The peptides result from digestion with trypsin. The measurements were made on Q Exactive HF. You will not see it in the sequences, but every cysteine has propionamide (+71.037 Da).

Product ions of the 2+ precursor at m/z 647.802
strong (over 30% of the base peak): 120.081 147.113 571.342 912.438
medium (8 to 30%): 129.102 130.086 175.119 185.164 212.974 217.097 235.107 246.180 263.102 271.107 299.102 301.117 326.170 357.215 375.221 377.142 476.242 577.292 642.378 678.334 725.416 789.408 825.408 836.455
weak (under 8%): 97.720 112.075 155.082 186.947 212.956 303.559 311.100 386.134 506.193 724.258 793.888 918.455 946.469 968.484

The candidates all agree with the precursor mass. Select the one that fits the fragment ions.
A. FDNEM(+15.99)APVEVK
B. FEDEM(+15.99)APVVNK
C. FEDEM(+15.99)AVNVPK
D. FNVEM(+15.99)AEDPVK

A (FDNEM(+15.99)APVEVK).

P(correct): 0.99
Fragment ions: imm F at 120.081 | y1-H2O at 129.102 | y1-NH3 at 130.086 | y1 at 147.113 | a2 at 235.107 | y2 at 246.180 | b2 at 263.102 | int. PVE at 326.170 | y3-H2O at 357.215 | y3 at 375.221 | b3 at 377.142 | y5 at 571.342 | y6 at 642.378 | b6 at 724.258 | y7-CH4SO at 725.416 | y7 at 789.408 | y8 at 918.455